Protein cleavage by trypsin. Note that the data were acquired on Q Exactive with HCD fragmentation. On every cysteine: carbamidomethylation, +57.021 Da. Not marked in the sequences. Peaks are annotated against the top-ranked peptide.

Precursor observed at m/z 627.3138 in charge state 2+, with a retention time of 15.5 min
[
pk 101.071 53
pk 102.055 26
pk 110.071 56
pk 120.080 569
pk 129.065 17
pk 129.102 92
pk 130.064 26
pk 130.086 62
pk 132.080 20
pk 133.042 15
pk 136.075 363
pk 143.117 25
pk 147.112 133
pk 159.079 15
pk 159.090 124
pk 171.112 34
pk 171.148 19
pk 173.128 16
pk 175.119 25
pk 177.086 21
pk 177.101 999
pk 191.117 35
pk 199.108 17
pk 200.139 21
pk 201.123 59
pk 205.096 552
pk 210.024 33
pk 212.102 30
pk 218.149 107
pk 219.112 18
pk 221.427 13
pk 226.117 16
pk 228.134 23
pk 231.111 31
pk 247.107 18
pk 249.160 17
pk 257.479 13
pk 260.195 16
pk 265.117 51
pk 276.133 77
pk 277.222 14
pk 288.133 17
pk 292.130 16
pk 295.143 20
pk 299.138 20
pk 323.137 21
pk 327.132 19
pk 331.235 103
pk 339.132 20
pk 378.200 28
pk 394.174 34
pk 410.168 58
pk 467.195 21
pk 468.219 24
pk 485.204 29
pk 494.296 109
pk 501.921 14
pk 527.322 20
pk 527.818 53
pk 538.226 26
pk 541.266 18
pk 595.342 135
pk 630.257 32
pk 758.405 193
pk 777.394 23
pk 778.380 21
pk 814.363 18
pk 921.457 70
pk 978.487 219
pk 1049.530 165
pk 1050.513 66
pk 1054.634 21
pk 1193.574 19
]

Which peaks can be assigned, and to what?
101.07	internal AG-CO
120.08	immonium F
129.07	internal AG
129.10	y1-H2O
130.09	y1-NH3
136.08	immonium Y
147.11	y1
177.10	a2
191.12	internal FA-CO
200.14	y2-H2O
201.12	y2-NH3
205.10	b2
218.15	y2
219.11	internal FA
247.11	internal YT-H2O
265.12	internal YT
276.13	b3
292.13	internal AGY
299.14	internal YY-CO
327.13	internal YY
331.24	y3
378.20	internal TYL
485.20	internal GYYT
494.30	y4
541.27	internal YTYL
595.34	y5
758.41	y6
978.49	y8
1049.53	y9

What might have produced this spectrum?
GFAGYYTYLAK, probability 99%

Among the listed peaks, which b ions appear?
b2 and b3.

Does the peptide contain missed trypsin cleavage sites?
It has none.

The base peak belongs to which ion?
Ion a2 is the peak at m/z 177.101: the first 2 residues (GF), charge 1+, minus CO.

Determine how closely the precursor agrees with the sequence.
Expected m/z 627.3137; deviation +0.2 ppm.